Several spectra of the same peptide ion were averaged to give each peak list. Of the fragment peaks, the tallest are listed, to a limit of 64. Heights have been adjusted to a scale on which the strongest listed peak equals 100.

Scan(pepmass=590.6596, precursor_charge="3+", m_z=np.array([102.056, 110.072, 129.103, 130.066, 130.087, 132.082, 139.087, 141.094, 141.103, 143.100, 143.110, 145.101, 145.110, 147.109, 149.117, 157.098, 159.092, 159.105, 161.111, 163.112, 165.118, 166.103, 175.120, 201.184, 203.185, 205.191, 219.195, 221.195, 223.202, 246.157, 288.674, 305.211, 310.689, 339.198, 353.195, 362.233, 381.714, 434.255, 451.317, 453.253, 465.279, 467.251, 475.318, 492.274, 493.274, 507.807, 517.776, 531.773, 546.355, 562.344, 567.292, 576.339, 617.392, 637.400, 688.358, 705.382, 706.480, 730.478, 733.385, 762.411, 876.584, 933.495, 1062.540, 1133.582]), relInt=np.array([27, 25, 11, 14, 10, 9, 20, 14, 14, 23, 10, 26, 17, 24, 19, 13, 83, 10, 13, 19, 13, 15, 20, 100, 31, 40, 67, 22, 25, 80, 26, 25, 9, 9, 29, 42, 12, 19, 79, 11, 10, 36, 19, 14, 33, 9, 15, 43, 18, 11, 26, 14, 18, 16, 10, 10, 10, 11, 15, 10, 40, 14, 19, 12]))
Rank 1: [+304.2054]-RDEVEEAWK[+304.2054] - near certain, 99%
Mods: an iTRAQ 8-plex tag on the N-terminus and an iTRAQ 8-plex tag on K9; Molecular formula: C64[13C]14H124N20[15N]2O24; Theoretical neutral mass: 1768.9569 Da; Explained intensity: 32%; Bond coverage: 6 of 8; Protein match: Glucose-6-phosphate 1-dehydrogenase (zwf, P0AC53); Location: 439-447; Organism: Escherichia coli
Fragment ions:
102.056: E immonium
159.092: W immonium
288.674: b2++
305.211: tag ion
310.689: y2-NH3++
353.195: b3++
451.317: y1
467.251: b5++
531.773: b6++
567.292: b7++
576.339: b2
637.400: y2
688.358: b3-NH3
705.382: b3
933.495: b5
1062.540: b6
1133.582: b7

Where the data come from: Sampled organism(s): Escherichia coli. Ion dissociation was performed by HCD.